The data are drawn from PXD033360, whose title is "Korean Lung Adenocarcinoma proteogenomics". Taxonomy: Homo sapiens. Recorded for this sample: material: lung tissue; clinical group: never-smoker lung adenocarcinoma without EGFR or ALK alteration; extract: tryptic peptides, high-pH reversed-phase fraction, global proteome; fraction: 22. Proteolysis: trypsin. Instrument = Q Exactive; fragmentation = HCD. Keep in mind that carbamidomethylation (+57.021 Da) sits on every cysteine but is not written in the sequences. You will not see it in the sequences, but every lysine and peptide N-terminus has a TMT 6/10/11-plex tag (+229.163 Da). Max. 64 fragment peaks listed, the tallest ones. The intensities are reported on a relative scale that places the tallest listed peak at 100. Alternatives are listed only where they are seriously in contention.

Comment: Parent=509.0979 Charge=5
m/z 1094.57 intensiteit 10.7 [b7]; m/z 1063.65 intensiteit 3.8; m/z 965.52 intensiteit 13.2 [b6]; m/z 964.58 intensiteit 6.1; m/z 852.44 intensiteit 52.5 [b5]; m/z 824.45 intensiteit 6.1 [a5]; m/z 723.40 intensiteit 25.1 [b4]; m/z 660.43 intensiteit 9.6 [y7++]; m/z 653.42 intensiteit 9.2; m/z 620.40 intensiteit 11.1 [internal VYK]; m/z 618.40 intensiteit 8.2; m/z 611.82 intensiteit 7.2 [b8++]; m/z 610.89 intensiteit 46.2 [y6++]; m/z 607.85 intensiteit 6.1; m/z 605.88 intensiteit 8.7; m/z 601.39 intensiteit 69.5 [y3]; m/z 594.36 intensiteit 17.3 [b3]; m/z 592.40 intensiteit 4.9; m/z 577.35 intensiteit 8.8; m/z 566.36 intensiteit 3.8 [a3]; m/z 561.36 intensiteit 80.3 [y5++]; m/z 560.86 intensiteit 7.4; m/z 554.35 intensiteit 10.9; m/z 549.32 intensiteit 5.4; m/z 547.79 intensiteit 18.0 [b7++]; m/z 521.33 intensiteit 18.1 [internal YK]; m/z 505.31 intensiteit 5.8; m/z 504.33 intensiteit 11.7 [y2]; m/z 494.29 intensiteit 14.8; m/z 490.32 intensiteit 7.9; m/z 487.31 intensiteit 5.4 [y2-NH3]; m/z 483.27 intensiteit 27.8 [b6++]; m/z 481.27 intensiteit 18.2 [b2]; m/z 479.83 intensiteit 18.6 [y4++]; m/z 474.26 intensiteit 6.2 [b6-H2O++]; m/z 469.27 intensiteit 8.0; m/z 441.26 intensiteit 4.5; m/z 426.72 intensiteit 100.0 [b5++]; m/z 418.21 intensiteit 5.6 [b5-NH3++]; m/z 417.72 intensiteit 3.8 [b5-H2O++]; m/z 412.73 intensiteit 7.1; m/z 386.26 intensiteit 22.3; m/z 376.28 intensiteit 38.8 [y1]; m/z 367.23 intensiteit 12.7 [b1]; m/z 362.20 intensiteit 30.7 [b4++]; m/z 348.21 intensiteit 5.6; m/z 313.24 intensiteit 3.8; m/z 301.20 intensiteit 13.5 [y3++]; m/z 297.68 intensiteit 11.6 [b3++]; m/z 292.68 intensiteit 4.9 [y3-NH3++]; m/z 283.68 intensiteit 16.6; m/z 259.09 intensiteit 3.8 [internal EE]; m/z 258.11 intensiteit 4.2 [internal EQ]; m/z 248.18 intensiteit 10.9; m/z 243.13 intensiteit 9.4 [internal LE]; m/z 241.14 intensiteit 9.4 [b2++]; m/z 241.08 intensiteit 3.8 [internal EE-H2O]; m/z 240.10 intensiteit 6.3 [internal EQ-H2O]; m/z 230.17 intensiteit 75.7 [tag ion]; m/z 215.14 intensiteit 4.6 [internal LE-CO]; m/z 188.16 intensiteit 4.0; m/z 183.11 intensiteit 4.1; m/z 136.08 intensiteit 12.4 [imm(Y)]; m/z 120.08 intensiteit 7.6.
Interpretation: HNLEELEQVVYKPQK, near certain, 99%
Molecular formula: C107[13C]12H192N25[15N]3O32
Theoretical neutral mass: 2540.4571 Da
Backbone bonds with an ion: 14 of 14
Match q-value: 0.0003
Organism: Homo sapiens
Observed mass: 2540.453 Da
Order not shown by the fragments: none